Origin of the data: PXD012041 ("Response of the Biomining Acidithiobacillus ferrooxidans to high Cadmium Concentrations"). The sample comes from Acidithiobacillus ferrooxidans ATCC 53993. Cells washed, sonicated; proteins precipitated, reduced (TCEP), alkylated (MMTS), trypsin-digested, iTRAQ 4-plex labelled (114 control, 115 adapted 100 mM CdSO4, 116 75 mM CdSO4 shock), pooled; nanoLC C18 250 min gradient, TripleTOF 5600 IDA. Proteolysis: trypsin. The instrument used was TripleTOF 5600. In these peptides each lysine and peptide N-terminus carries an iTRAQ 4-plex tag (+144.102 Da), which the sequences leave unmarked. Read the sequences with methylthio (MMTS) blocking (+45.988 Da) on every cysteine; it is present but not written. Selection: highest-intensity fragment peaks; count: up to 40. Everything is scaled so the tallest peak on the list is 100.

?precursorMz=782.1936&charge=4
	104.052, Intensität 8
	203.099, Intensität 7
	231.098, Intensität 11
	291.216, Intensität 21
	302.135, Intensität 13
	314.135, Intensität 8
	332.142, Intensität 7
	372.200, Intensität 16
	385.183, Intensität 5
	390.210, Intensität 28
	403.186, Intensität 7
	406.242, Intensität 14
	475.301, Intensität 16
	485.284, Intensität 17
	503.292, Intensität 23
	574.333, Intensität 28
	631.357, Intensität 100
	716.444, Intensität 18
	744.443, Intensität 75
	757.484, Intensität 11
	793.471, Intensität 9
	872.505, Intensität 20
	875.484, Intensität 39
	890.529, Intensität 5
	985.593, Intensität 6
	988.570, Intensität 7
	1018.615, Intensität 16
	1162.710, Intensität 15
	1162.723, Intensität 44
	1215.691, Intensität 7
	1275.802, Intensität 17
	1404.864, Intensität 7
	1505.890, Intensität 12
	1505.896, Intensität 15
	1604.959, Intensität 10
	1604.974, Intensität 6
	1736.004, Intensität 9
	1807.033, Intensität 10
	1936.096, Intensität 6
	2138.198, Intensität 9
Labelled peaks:
104.052	imm. M
231.098	int(TE)
291.216	y1
302.135	int(TEA)
372.200	b3-H2O
390.210	b3
403.186	int(TTEA)
406.242	y2
475.301	a4
485.284	b4-H2O
503.292	b4
574.333	b5
631.357	b6
716.444	a7
744.443	b7
757.484	int(PKKD)
793.471	y4
872.505	int(PKKDD)
875.484	b8
988.570	b9
1162.710	y6
1275.802	y7
1404.864	y8
1505.890	y9
1604.959	y10
1736.004	y11
1807.033	y12
1936.096	y13
2138.198	y15
Possible peptides:
- ASSIAGLMITTEAMVTELPKKDDK (secure, 99%)
Elemental formula: C125[13C]12H237N31[15N]4O42S2 | Error: +7.7 ppm | Explained intensity: 82% | Bonds covered: 18 of 23 | Source protein: Chaperonin GroEL (groEL, B5EN19) | Residues: 507-530 | Precursor neutral mass: 3124.745 Da | Order not fixed by the main ion series: A1-S3, P19-K20, K21-D22